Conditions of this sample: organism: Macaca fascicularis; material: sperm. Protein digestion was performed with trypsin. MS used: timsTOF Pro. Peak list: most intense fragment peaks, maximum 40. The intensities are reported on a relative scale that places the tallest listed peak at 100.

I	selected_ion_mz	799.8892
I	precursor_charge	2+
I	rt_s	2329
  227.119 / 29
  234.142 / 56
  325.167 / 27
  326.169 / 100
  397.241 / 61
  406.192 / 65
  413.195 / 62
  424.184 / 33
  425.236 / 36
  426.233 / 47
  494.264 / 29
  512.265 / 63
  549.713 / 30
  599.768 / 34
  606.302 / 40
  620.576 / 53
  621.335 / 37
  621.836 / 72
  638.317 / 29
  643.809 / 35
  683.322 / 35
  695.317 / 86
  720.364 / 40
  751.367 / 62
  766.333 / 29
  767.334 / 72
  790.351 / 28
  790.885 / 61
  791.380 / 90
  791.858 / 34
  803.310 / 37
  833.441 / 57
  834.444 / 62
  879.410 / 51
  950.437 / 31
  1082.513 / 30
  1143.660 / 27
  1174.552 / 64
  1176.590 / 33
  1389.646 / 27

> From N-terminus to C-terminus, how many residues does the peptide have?
Number of residues: 15.

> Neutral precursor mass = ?
It is 1597.764 Da, since (m/z − 1.00728) × 2 gives that value.

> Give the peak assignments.
y2 234.142 | y4 406.192 | y6 606.302 | y7 766.333 | y8 879.410 | y9 950.437 | y11 1174.552 | y14^2 751.367 | b3 326.169 | b4 425.236 | b5 512.265 | b7 720.364 | b8 833.441 | b13^2 683.322 | b5-H2O 494.264 | a4 397.241 | precursor-H2O^2 790.885 | precursor-NH3^2 791.380

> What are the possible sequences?
PLDVSHAIC[Carbamidomethyl]SIGDSK
Estimated confidence: high, 99%

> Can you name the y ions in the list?
y2, y4, y6, y7, y8, y9, y11 and y14.

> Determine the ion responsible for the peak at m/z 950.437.
That peak, m/z 950.437, is y9: the last 9 residues (AICSIGDSK), charge 1+.

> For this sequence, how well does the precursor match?
m/z (calc) = 799.8958; error = -8.2 ppm.

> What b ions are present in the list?
b3, b4, b5, b7, b8 and b13.